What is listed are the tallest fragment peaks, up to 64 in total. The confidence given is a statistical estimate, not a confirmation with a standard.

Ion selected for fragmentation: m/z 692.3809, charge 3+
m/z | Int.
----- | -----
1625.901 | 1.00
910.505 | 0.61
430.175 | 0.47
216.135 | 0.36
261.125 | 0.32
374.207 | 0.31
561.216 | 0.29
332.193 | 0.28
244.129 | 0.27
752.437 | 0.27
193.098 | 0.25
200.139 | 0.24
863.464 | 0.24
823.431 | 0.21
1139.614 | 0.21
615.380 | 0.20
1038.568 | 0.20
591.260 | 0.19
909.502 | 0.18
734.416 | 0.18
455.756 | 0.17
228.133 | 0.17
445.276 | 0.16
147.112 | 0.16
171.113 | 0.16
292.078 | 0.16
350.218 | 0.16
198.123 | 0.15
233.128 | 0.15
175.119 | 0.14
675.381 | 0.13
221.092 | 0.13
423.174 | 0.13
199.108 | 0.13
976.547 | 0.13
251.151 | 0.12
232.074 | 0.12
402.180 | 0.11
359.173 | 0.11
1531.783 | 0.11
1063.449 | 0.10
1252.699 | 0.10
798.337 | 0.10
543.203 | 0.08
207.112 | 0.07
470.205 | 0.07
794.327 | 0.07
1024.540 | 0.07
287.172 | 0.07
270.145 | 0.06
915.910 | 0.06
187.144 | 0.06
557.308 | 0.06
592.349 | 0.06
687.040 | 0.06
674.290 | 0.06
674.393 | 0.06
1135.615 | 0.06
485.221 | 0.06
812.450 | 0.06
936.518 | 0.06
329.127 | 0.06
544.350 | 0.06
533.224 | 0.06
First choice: FSSKPYIITSAQHAVIGQK
Match confidence: confident
Modified residues: none
Elemental formula: C95H151N25O27
Intensity explained: 34%
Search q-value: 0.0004
Protein match: Kazal-like domain-containing protein (NEMVEDRAFT_v1g213018, A7SJ03)
Residues: 536-554
Measured neutral mass: 2074.121 Da
What each peak is:
- y15, 1625.901
- int. PYI, 374.207
- y3, 332.193
- y7, 752.437
- y8-NH3, 863.464
- b7, 823.431
- y11, 1139.614
- y6, 615.380
- y10, 1038.568
- y4, 445.276
- y1, 147.112
- b14, 1531.783
- y12, 1252.699
- a2, 207.112
- y13-H2O++, 674.393
- b8, 936.518

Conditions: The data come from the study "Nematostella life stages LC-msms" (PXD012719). Organism of origin: Nematostella vectensis. Enzymatic digestion was performed using trypsin. Recorded on Q Exactive. The peak lists were processed by MaxQuant, which moves fragments of known charge to their 1+ m/z.